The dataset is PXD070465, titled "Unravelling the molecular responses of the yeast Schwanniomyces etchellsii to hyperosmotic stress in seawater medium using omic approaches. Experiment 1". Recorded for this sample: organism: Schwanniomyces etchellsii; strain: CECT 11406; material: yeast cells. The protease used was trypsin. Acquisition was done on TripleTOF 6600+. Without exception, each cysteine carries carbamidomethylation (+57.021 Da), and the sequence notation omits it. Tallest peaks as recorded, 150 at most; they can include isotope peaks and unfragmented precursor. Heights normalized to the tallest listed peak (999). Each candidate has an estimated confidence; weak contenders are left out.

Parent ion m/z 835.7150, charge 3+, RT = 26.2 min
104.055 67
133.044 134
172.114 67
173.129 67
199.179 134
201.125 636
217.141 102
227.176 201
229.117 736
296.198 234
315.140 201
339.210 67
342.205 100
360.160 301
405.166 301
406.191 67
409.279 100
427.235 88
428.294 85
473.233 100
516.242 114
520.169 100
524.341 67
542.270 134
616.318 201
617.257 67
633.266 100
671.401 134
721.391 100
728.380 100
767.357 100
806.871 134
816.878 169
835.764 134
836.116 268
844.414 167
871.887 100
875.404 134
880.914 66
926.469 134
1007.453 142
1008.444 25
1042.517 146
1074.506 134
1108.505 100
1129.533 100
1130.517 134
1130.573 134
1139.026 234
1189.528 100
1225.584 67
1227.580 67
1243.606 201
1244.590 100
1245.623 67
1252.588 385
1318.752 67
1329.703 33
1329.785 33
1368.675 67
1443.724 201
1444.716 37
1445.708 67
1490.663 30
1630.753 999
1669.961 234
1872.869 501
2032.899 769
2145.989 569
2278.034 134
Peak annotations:
mz,ion
1630.75,y16
2032.90,y19
229.12,b2
201.13,a2
2145.99,y20
1872.87,y18
1252.59,y12
360.16,b3
405.17,internal MLC
1139.03,y21++
616.32,y5
844.41,y8
1007.45,y9
1130.52,y21-NH3++
133.04,immonium C(cam)
806.87,y16-H2O++
875.40,b7
633.27,b5
767.36,y15++
871.89,y17-NH3++
1108.51,y10
104.06,immonium M
406.19,y3
Top candidate: DIMLCLEPGSHGSTYGGNPLACR
Match probability: 99%
Formula: C104H165N31O35S3
Calculated mass: 2504.1246 Da
Share of listed intensity explained: 58%
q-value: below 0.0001
Observed mass: 2504.123 Da
Order taken from the database: D1-I2, L6-E7, G9-H11, G12-S13, G16-N18, P19-L20, A21-R23